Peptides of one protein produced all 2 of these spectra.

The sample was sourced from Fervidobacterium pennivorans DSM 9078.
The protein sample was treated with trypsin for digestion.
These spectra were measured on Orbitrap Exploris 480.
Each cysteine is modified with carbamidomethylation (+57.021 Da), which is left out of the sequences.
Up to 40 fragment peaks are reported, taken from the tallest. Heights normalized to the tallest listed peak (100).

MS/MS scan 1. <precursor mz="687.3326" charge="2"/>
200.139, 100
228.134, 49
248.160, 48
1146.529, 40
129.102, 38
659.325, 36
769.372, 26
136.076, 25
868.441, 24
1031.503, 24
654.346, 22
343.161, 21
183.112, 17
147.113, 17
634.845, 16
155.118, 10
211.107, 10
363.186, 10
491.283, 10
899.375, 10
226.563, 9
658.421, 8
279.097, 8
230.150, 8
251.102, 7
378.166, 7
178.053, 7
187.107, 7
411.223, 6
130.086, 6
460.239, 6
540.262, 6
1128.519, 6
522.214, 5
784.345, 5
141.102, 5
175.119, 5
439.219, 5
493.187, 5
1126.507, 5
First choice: NLDYVDYKDTK
Chance of being right: 99%
Assignments:
ion	m/z
y1	147.11
y2	248.16
y3	363.19
y4	491.28
y5	654.35
y6	769.37
y7	868.44
y8	1031.50
y9	1146.53
b2	228.13
b3	343.16
b9	1126.51
y1-H2O	129.10
y1-NH3	130.09
y2-H2O	230.15
y9-H2O	1128.52
b2-NH3	211.11
a2	200.14
internal-DY-CO	251.10
internal-DY	279.10
internal-DYV	378.17
Imm-Y	136.08

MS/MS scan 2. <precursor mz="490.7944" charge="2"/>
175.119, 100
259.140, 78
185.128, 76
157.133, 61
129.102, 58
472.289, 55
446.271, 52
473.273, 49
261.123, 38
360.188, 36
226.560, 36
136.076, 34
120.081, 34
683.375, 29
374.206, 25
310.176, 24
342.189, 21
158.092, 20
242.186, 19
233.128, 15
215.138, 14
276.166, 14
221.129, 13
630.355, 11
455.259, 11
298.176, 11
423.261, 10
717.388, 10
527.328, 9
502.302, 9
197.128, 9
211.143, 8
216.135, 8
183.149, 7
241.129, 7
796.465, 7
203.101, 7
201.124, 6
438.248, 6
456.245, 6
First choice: ALLPYLKY
Chance of being right: 95%
Assignments:
ion	m/z
y2	310.18
y3	423.26
y5	683.38
y5²⁺	342.19
y6	796.47
b2	185.13
a2	157.13
internal-LPY	374.21
internal-PYLK	502.30
Imm-Y	136.08

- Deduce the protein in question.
  Small ribosomal subunit protein bS18 (rpsR, H9UA38).

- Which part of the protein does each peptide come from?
  NLDYVDYKDTK (20-30), ALLPYLKY (69-76).

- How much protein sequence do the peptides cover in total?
  25%, that is 19 of 76 residues.